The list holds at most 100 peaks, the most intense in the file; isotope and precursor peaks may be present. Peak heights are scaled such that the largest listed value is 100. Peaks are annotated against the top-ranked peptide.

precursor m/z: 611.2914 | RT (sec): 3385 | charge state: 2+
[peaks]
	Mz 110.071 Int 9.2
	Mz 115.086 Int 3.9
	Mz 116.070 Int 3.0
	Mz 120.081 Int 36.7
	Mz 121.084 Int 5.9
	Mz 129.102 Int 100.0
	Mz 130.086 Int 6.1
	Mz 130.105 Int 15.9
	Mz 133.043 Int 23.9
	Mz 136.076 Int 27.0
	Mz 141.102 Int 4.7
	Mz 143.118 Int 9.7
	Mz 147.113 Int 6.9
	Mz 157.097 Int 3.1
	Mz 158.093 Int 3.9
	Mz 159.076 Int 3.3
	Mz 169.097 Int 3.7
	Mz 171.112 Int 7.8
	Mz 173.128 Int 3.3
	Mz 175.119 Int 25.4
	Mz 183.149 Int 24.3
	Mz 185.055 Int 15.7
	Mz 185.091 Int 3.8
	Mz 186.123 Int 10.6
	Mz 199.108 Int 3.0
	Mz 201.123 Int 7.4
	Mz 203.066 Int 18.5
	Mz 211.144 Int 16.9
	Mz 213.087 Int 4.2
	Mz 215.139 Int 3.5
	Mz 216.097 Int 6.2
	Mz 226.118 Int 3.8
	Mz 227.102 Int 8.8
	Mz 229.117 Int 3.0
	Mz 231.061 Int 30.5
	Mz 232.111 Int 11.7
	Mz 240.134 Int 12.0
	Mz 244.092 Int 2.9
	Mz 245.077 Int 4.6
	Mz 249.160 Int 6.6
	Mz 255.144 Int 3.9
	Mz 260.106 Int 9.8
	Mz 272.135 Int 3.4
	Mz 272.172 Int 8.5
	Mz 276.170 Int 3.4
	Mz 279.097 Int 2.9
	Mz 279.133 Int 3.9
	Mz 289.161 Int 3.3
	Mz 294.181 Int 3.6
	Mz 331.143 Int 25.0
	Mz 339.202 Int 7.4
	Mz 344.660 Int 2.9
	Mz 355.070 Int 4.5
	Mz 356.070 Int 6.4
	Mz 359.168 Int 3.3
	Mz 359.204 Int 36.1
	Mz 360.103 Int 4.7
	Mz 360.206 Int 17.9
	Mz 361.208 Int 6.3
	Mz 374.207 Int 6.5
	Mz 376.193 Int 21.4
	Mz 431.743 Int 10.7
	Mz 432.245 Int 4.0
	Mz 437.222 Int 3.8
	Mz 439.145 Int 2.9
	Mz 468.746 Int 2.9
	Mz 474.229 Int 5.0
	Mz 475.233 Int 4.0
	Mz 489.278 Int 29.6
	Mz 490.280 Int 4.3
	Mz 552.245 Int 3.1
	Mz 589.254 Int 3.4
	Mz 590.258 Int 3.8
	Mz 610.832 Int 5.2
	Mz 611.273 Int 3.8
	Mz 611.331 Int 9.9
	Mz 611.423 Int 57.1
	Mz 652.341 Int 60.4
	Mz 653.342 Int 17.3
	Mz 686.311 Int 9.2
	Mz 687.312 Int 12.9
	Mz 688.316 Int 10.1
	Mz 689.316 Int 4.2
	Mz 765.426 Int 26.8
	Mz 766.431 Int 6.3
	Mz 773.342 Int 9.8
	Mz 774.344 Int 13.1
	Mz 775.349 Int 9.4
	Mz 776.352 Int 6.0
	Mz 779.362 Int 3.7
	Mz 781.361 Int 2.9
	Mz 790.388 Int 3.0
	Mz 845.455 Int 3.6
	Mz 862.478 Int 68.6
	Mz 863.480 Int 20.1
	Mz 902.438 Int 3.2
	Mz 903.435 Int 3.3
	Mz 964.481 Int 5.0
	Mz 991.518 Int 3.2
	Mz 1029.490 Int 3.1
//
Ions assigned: 136.076 -> imm. Y; 158.093 -> y1-NH3; 175.119 -> y1; 203.066 -> a2; 231.061 -> b2; 272.135 -> y2-NH3; 289.161 -> y2; 359.168 -> y3-NH3; 360.103 -> b3; 374.207 -> y6-H2O²⁺; 376.193 -> y3; 431.743 -> y7²⁺; 432.245 -> y7²⁺+i; 439.145 -> b4-H2O; 489.278 -> y4; 490.280 -> y4+i; 652.341 -> y5; 653.342 -> y5+i; 765.426 -> y6; 766.431 -> y6+i; 845.455 -> y7-NH3; 862.478 -> y7; 863.480 -> y7+i; 991.518 -> y8
Candidates, best first:
  DDEPLYISNR (99%)
Modifications: none
Calculated mass: 1220.5673 Da
Error: +0.7 ppm
Cleavages seen: 8 of 9
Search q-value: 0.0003
From protein: Neurofascin (NFASC, A0A3Q1MFX0)
Precursor neutral mass: 1220.568 Da

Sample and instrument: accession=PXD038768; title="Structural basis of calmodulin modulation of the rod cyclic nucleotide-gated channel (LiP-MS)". The biological material was derived from Bos taurus. Experimental condition: material: rod outer segment membranes. Digestion: trypsin. Measured on Orbitrap Exploris 480 (HCD).